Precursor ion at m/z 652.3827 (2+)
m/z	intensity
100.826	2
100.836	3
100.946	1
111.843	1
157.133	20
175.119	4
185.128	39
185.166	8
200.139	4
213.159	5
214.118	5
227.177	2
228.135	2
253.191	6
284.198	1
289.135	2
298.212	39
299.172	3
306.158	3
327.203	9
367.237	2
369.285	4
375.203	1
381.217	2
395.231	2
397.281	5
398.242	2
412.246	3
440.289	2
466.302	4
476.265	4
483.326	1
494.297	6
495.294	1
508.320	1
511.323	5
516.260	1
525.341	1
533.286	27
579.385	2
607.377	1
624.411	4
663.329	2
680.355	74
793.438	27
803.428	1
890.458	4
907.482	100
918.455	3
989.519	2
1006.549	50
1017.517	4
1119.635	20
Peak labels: y1 at 175.119, y2 at 306.158, y4 at 476.265, y5 at 533.286, y6 at 680.355, y7 at 793.438, y8 at 907.482, y9 at 1006.549, y10 at 1119.635, b2 at 185.128, b3 at 298.212, b4 at 397.281, b5 at 511.323, b6 at 624.411, y2-17 at 289.135, y5-17 at 516.260, y6-17 at 663.329, y8-17 at 890.458, y9-17 at 989.519, b5-17 at 494.297, b6-17 at 607.377, a2 at 157.133, a4 at 369.285, a5 at 483.326, LV-28 internal at 185.166, NI-28 internal at 200.139, LV internal at 213.159, VN internal at 214.118, LL internal at 227.177, NI internal at 228.135, LVN internal at 327.203, NIF internal at 375.203, LLVN internal at 440.289
Assignment: ALLVNIFGGIMR
Confidence in the match: secure
Mods: none | Formula: C60H102N16O14S | Calculated mass: 1302.7482 Da | Matched intensity: 91% | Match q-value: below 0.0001 | Organism: Akkermansia muciniphila | Observed mass: 1302.751 Da | Order not fixed by the main ion series: A1-L2, G9-I10

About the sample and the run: The biological source of the sample is Akkermansia muciniphila ATCC BAA-835. Conditions of this sample: strain: MucT (ATCC BAA-835); material: cells; medium: basal medium; treatment: vehicle control; time: 12 h. Protease: trypsin. Measured on Orbitrap Exploris 480 (HCD).